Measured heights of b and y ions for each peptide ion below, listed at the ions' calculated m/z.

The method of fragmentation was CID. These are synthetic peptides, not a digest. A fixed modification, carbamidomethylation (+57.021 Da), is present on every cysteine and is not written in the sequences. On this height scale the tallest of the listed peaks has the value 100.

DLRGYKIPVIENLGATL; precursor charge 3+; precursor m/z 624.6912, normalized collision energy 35
<peaks>
820.46 <100> [b15++]
870.99 <84> [b16++]
784.94 <15> [b14++]
756.43 <12> [b13++]
233.15 <9> [y2]
423.75 <9> [b7++]
846.48 <8> [b7]
578.35 <8> [b10++]
699.89 <5> [b12++]
521.81 <4> [b9++]
733.40 <4> [b6]
822.48 <3> [y15++]
642.87 <3> [b11++]
588.34 <2> [y6]
474.29 <2> [y5]
717.38 <2> [y7]
830.46 <1> [y8]
744.43 <1> [y14++]
367.20 <1> [b6++]
472.27 <1> [b8++]
385.22 <1> [b3]
715.92 <1> [y13++]
229.12 <1> [b2]
879.02 <1> [y16++]
361.21 <1> [y4]
1026.58 <1> [y10]
634.38 <1> [y12++]
304.19 <1> [y3]
442.24 <1> [b4]
929.53 <1> [y9]
1042.60 <1> [b9]
303.16 <1> [b5++]
943.54 <1> [b8]
1155.69 <1> [b10]
1398.77 <1> [b12]
221.62 <1> [b4++]
193.11 <1> [b3++]
1139.67 <1> [y11]
1284.73 <1> [b11]
</peaks>

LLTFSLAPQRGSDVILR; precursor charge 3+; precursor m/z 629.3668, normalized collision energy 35
<peaks>
830.46 <100> [y15++]
570.83 <48> [y10++]
706.40 <33> [y13++]
606.35 <31> [y11++]
779.94 <26> [y14++]
662.89 <19> [y12++]
227.18 <7> [b2]
746.44 <6> [b7]
675.41 <4> [b6]
328.22 <4> [b3]
887.00 <3> [y16++]
562.32 <3> [b5]
500.36 <2> [y4]
458.27 <2> [y8++]
615.38 <2> [y5]
564.33 <1> [b10++]
475.29 <1> [b4]
759.44 <1> [y7]
693.87 <1> [b13++]
743.41 <1> [b14++]
401.29 <1> [y3]
592.84 <1> [b11++]
522.30 <1> [y9++]
799.95 <1> [b15++]
843.50 <1> [b8]
702.41 <1> [y6]
856.49 <1> [b16++]
288.20 <1> [y2]
971.56 <1> [b9]
1211.69 <1> [y11]
380.22 <1> [y7++]
308.19 <1> [y5++]
201.15 <1> [y3++]
</peaks>

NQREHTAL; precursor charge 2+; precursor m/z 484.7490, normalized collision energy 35
<peaks>
419.20 <100> [b7++]
383.68 <64> [b6++]
427.73 <27> [y7++]
665.31 <22> [b5]
441.25 <8> [y4]
528.25 <7> [b4]
333.16 <7> [b5++]
726.39 <7> [y6]
399.21 <5> [b3]
837.40 <5> [b7]
766.36 <4> [b6]
304.19 <4> [y3]
243.11 <4> [b2]
203.14 <2> [y2]
570.29 <2> [y5]
854.45 <1> [y7]
221.13 <1> [y4++]
</peaks>

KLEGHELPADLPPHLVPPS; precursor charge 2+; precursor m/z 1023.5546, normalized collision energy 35
<peaks>
873.98 <100> [b16++]
1746.95 <29> [b16]
1090.55 <24> [b10]
824.45 <16> [b15++]
956.56 <16> [y9]
1203.64 <14> [b11]
843.47 <12> [y8]
807.44 <9> [b7]
922.51 <8> [b17++]
1239.67 <7> [y12]
300.16 <7> [y3]
767.90 <5> [b14++]
959.51 <3> [y18++]
694.35 <3> [b6]
1647.89 <2> [b15]
971.03 <2> [b18++]
1352.76 <2> [y13]
1300.69 <1> [b12]
1534.80 <1> [b14]
565.31 <1> [b5]
975.53 <1> [b9]
1481.80 <1> [y14]
649.37 <1> [y6]
741.40 <1> [y14++]
904.49 <1> [b8]
746.42 <1> [y7]
1071.58 <1> [y10]
1675.88 <1> [y16]
838.44 <1> [y16++]
399.22 <1> [y4]
1618.86 <1> [y15]
371.23 <1> [b3]
1397.74 <1> [b13]
699.37 <1> [b13++]
512.31 <1> [y5]
602.32 <1> [b11++]
536.30 <1> [y10++]
1142.62 <1> [y11]
428.25 <1> [b4]
620.34 <1> [y12++]
902.97 <1> [y17++]
571.81 <1> [y11++]
488.27 <1> [b9++]
1918.01 <1> [y18]
</peaks>

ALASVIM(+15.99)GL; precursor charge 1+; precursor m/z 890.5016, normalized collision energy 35
<peaks>
702.39 <100> [b7]
449.24 <80> [y4]
759.41 <51> [b8]
555.35 <47> [b6]
706.38 <45> [y7]
635.34 <43> [y6]
442.27 <32> [b5]
336.16 <24> [y3]
548.31 <14> [y5]
343.20 <2> [b4]
819.46 <1> [y8]
256.17 <1> [b3]
</peaks>

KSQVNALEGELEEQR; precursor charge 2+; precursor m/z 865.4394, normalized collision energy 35
<peaks>
989.45 <100> [y8]
1287.62 <81> [y11]
1102.54 <78> [y9]
674.35 <66> [y5]
801.39 <58> [y14++]
1173.57 <52> [y10]
1386.69 <29> [y12]
303.18 <27> [y2]
432.22 <25> [y3]
1427.70 <24> [b13]
741.43 <22> [b7]
561.26 <21> [y4]
1056.53 <19> [b10]
1601.78 <19> [y14]
1298.66 <17> [b12]
803.39 <17> [y6]
860.41 <16> [y7]
1169.62 <12> [b11]
628.34 <11> [b6]
443.26 <9> [b4]
1514.74 <8> [y13]
1555.76 <7> [b14]
757.88 <6> [y13++]
927.49 <6> [b9]
557.30 <5> [b5]
714.35 <4> [b13++]
495.23 <3> [y8++]
870.47 <3> [b8]
778.38 <3> [b14++]
464.25 <3> [b9++]
693.85 <3> [y12++]
344.19 <2> [b3]
587.29 <2> [y10++]
644.31 <1> [y11++]
371.22 <1> [b7++]
585.31 <1> [b11++]
</peaks>

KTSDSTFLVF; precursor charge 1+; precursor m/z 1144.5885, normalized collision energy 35
<peaks>
979.51 <100> [b9]
880.44 <29> [b8]
767.36 <10> [b7]
432.21 <4> [b4]
620.29 <3> [b6]
713.39 <1> [y6]
519.24 <1> [b5]
915.45 <1> [y8]
1016.49 <1> [y9]
525.31 <1> [y4]
626.35 <1> [y5]
828.41 <1> [y7]
378.24 <1> [y3]
</peaks>

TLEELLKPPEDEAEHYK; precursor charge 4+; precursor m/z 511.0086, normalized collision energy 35
<peaks>
609.63 <100> [y15+++]
671.82 <59> [y11++]
607.77 <54> [y10++]
784.90 <41> [y13++]
215.14 <38> [b2]
728.36 <35> [y12++]
647.31 <33> [y5]
647.33 <33> [y16+++]
405.52 <28> [y10+++]
523.60 <22> [y13+++]
849.42 <17> [y14++]
485.91 <17> [y12+++]
699.39 <14> [b6]
388.68 <14> [y6++]
448.21 <14> [y11+++]
324.16 <13> [y5++]
446.20 <12> [y7++]
559.24 <12> [y9++]
576.28 <10> [y4]
310.18 <9> [y2]
447.24 <9> [y3]
473.22 <8> [b4]
586.31 <8> [b5]
633.33 <7> [b11++]
462.77 <7> [b8++]
259.46 <6> [y6+++]
776.36 <6> [y6]
632.31 <5> [b16+++]
577.95 <5> [b15+++]
216.44 <5> [y5+++]
891.38 <5> [y7]
827.49 <4> [b7]
697.86 <4> [b12++]
344.18 <4> [b3]
414.25 <3> [b7++]
866.43 <3> [b15++]
924.54 <2> [b8]
373.16 <2> [y9+++]
913.94 <2> [y15++]
224.12 <2> [y3++]
1214.53 <2> [y10]
297.80 <1> [y7+++]
288.64 <1> [y4++]
147.11 <1> [y1]
733.37 <1> [b13++]
1020.43 <1> [y8]
1117.48 <1> [y9]
1021.59 <1> [b9]
510.72 <1> [y8++]
511.30 <1> [b9++]
970.49 <1> [y16++]
</peaks>